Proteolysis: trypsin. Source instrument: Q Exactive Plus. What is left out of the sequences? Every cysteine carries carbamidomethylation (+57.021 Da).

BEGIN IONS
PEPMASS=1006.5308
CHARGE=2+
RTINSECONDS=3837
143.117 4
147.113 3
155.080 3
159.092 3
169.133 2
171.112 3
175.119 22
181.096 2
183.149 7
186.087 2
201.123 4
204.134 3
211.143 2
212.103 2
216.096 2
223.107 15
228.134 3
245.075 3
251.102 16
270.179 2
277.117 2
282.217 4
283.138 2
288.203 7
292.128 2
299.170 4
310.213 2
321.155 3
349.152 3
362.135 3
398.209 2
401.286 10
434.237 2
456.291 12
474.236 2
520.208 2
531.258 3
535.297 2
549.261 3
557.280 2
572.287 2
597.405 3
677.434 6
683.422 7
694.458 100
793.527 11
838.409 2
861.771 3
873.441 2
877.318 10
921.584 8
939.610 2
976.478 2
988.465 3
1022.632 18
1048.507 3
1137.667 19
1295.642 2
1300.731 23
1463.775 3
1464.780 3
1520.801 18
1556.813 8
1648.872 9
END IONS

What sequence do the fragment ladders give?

From precursor m/z 1006.5308 and charge 2+, the neutral mass comes to 2011.047 Da.

y ladder as read from the C-terminus, with water plus a proton (19.018) as the base:
y1 175.119: +156.101 = R
y2 288.203: +113.084 = L/I
y3 401.286: +113.083 = L/I
y5 597.405: +196.119 = a gap (could be P + V, in either order)
y6 694.458: +97.053 = P
y7 793.527: +99.069 = V
y8 921.584: +128.057 = Q
y9 1022.632: +101.048 = T
y10 1137.667: +115.035 = D
y11 1300.731: +163.064 = Y
y12 1463.775: +163.044 = Y
y13 1520.801: +57.026 = G
y ion 1648.872: +128.071 = a gap (could be Q, or A + G, in either order)
From the last y ion to the whole peptide (MH+): 363.18 = a gap of unknown composition

The b ions, taken from the N-terminus, build up from a proton (1.007):
b2 251.102: +250.095 = a gap (could be S + Y, in either order)
b ion 549.261: +298.159 = a gap of unknown composition

Given the precursor mass, the b ion at 251.102 and the y ion at 1648.872 break bonds that are 113.09 apart: L/I

Together the steps give [250.095 Da]L[128.071 Da]GYYDTQVP[196.119 Da]LLR, with each open stretch written as its mass. Mass does not tell L from I, so L stands for either.

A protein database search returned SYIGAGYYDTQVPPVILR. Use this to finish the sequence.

SY accounts for the 250.095 gap (calc. 250.095).
GA accounts for the 128.071 gap (calc. 128.059).
PV accounts for the 196.119 gap (calc. 196.121).
Total: 2011.041 Da calculated, 2011.047 Da from the precursor.

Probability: 0.99
Annotation:
| m/z | ion |
|---|---|
| 694.46 | y6 |
| 1300.73 | y11 |
| 175.12 | y1 |
| 1137.67 | y10 |
| 1022.63 | y9 |
| 1520.80 | y13 |
| 251.10 | b2 |
| 223.11 | a2 |
| 793.53 | y7 |
| 401.29 | y3 |
| 1648.87 | y15 |
| 921.58 | y8 |
| 288.20 | y2 |
| 677.43 | y6-NH3 |
| 143.12 | internal-IG-CO |
| 299.17 | internal-IGAG |
| 1464.78 | y12 M+1 |
| 531.26 | b6-H2O |
| 597.41 | y5 |
| 1463.78 | y12 |
| 549.26 | b6 |
| 228.13 | internal-QV |
| 349.15 | internal-GAGY |
| 171.11 | internal-IG |
| 310.21 | internal-PVI |
| 186.09 | internal-GAG |
| 474.24 | b5-H2O |
| 292.13 | internal-AGY |